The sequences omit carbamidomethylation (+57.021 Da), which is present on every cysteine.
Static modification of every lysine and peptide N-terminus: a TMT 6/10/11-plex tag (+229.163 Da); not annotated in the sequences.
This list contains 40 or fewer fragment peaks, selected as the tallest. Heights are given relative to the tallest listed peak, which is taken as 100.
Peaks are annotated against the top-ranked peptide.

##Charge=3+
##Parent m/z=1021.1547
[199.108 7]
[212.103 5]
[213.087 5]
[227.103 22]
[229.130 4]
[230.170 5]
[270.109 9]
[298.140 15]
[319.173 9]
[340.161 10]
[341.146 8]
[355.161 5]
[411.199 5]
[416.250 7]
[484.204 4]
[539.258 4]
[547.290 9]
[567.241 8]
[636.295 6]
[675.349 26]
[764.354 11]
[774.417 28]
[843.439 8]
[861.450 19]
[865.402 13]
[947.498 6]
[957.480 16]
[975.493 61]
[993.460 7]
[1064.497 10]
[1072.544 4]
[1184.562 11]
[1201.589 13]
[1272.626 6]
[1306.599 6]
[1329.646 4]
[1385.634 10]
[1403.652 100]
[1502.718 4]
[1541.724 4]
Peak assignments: {"199.108": "int PE-CO", "212.103": "int NP", "227.103": "int PE", "230.170": "intact tag", "298.140": "int PEA", "319.173": "y3", "340.161": "int PGGQ", "341.146": "int NPE", "355.161": "int PEAG", "411.199": "int PGGQA", "416.250": "b1", "484.204": "int PEAGE", "539.258": "int PGGQAQ", "547.290": "b2", "636.295": "y6", "675.349": "b3", "764.354": "y8", "774.417": "b4", "843.439": "b5-H2O", "861.450": "b5", "865.402": "y9", "947.498": "a6", "957.480": "b6-H2O", "975.493": "b6", "993.460": "y10", "1064.497": "y11", "1072.544": "b7", "1184.562": "b8-NH3", "1201.589": "b8", "1272.626": "b9", "1306.599": "y14", "1329.646": "b10", "1385.634": "y15-H2O", "1403.652": "y15", "1502.718": "y16", "1541.724": "b12-H2O"}
Leading candidate: WMQVSNPEAGETVPGGQAQTGASTESGR
Confidence in the match: high
Mods: only the fixed ones
Formula: C124[13C]4H202N37[15N]O47S
Calculated monoisotopic mass: 3060.4410 Da
Share of listed intensity explained: 95%
Backbone bonds with an ion: 19 of 27
From protein: Cornulin (CRNN, Q9UBG3)
Residues: 387-414
Observed mass: 3060.442 Da
Order taken from the database: E11-T12, G15-Q17, G21-A22, S23-E25, S26-R28

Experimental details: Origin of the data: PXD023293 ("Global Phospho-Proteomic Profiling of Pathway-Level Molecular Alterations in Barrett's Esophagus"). Biological source: Homo sapiens. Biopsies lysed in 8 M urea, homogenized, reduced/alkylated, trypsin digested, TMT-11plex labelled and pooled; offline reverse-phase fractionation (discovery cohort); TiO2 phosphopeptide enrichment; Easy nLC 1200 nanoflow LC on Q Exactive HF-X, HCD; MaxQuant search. The sample: material: esophageal biopsy; multiplexed: Barrett's esophagus, paired adjacent normal and non-Barrett's control biopsies. Digested with trypsin. Acquisition was done on Q Exactive HF-X. Multiply charged fragments may be listed at their singly charged m/z, since the data were charge-deconvoluted.